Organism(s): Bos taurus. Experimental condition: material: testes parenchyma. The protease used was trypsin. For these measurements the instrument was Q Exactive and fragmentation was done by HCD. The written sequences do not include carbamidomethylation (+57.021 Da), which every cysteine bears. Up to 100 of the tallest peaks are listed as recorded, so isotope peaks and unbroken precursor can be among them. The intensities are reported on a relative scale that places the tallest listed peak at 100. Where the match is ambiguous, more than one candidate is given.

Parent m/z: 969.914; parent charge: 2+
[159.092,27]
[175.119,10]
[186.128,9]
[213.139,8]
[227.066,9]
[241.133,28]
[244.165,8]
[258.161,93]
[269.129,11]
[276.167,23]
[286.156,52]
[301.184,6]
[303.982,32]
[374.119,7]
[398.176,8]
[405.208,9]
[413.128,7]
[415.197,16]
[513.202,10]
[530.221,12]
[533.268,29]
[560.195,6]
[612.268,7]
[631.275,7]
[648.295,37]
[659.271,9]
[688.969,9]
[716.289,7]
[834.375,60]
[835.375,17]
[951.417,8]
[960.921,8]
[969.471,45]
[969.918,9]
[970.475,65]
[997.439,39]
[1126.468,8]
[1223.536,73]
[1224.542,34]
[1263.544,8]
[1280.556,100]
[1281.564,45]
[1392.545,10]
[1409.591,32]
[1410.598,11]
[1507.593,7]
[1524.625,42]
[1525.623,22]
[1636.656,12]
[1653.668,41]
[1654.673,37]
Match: WVEDEGPEYWDQETR
Estimated probability: 99%
PTMs: none | Molecular formula: C86H115N21O31 | Calculated mass: 1937.8068 Da | Share of listed intensity explained: 75% | Bond coverage: 12 of 14 | Precursor neutral mass: 1937.813 Da | Order not fixed by the main ion series: W1-V2, P7-E8
Peak annotations: 175.12 y1+ +R; 276.17 y2+ +T; 405.21 y3+ +E; 533.27 y4+ +Q; 648.30 y5+ +D; 834.38 y6+ +W; 997.44 y7+ +Y; 1223.54 y9+ +PE; 612.27 y9++; 1280.56 y10+ +G; 1409.59 y11+ +E; 1524.63 y12+ +D; 1653.67 y13+ +E; 286.16 b2+ +WV; 415.20 b3+ +E; 530.22 b4+ +D; 659.27 b5+ +E; 716.29 b6+ +G; 631.28 y5-NH3+; 1507.59 y12-NH3+; 1636.66 y13-NH3+; 258.16 a2+; 374.12 int EDE; 159.09 imm W; 835.38 y6+ isotope; 1224.54 y9+ isotope; 1281.56 y10+ isotope; 1410.60 y11+ isotope; 1525.62 y12+ isotope; 1654.67 y13+ isotope